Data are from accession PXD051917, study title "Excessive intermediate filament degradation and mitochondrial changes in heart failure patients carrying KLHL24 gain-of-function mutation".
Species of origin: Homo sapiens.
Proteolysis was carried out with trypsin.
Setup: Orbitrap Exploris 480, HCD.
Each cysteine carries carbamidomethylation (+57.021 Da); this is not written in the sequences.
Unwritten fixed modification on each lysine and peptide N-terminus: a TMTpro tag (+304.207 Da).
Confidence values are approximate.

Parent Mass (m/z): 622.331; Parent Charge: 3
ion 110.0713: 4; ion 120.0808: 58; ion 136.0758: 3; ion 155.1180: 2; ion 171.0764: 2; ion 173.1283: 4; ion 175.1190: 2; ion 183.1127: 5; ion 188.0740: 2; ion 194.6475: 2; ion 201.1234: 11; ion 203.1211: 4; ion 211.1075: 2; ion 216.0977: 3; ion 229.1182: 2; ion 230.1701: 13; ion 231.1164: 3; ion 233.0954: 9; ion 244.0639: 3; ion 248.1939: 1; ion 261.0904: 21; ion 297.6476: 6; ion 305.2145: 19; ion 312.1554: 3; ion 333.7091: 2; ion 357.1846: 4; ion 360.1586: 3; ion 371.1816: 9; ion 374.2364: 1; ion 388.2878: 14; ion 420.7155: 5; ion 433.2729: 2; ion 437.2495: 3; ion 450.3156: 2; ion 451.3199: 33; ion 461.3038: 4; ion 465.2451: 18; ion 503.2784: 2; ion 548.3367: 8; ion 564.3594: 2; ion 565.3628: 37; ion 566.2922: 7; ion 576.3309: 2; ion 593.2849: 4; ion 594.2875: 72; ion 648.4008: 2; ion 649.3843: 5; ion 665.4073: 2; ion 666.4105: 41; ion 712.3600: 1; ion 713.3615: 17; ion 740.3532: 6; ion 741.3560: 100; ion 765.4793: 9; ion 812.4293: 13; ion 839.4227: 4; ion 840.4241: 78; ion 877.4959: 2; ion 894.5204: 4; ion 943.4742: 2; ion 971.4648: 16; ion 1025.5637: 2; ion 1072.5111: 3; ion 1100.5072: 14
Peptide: CEFVMEVTNK (almost certain, 99%)
Mods: only the fixed ones
Formula: C69[13C]14H135N15[15N]4O24S2
Calculated monoisotopic mass: 1863.9720 Da
Explained intensity: 86%
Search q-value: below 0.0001
Protein: UTP--glucose-1-phosphate uridylyltransferase (UGP2, Q16851)
Protein positions: 276-285
Residues the ladder does not order: none
What each peak is:
ion 110.0713: 4 unassigned; ion 120.0808: 58 imm. F; ion 136.0758: 3 unassigned; ion 155.1180: 2 unassigned; ion 171.0764: 2 unassigned; ion 173.1283: 4 int. VT-CO; ion 175.1190: 2 unassigned; ion 183.1127: 5 int. VT-H2O; ion 188.0740: 2 unassigned; ion 194.6475: 2 unassigned; ion 201.1234: 11 int. VT; ion 203.1211: 4 int. VM-CO; ion 211.1075: 2 int. EV-H2O; ion 216.0977: 3 int. TN; ion 229.1182: 2 int. EV; ion 230.1701: 13 unassigned; ion 231.1164: 3 int. VM; ion 233.0954: 9 int. ME-CO; ion 244.0639: 3 unassigned; ion 248.1939: 1 unassigned; ion 261.0904: 21 int. ME; ion 297.6476: 6 unassigned; ion 305.2145: 19 whole tag; ion 312.1554: 3 unassigned; ion 333.7091: 2 y3²⁺; ion 357.1846: 4 unassigned; ion 360.1586: 3 int. VME; ion 371.1816: 9 unassigned; ion 374.2364: 1 y4-H2O²⁺; ion 388.2878: 14 unassigned; ion 420.7155: 5 unassigned; ion 433.2729: 2 unassigned; ion 437.2495: 3 a1; ion 450.3156: 2 unassigned; ion 451.3199: 33 y1; ion 461.3038: 4 unassigned; ion 465.2451: 18 b1; ion 503.2784: 2 unassigned; ion 548.3367: 8 y2-NH3; ion 564.3594: 2 unassigned; ion 565.3628: 37 y2; ion 566.2922: 7 a2; ion 576.3309: 2 unassigned; ion 593.2849: 4 unassigned; ion 594.2875: 72 b2; ion 648.4008: 2 y3-H2O; ion 649.3843: 5 y3-NH3; ion 665.4073: 2 unassigned; ion 666.4105: 41 y3; ion 712.3600: 1 unassigned; ion 713.3615: 17 a3; ion 740.3532: 6 unassigned; ion 741.3560: 100 b3; ion 765.4793: 9 y4; ion 812.4293: 13 a4; ion 839.4227: 4 unassigned; ion 840.4241: 78 b4; ion 877.4959: 2 y5-NH3; ion 894.5204: 4 y5; ion 943.4742: 2 a5; ion 971.4648: 16 b5; ion 1025.5637: 2 y6; ion 1072.5111: 3 a6; ion 1100.5072: 14 b6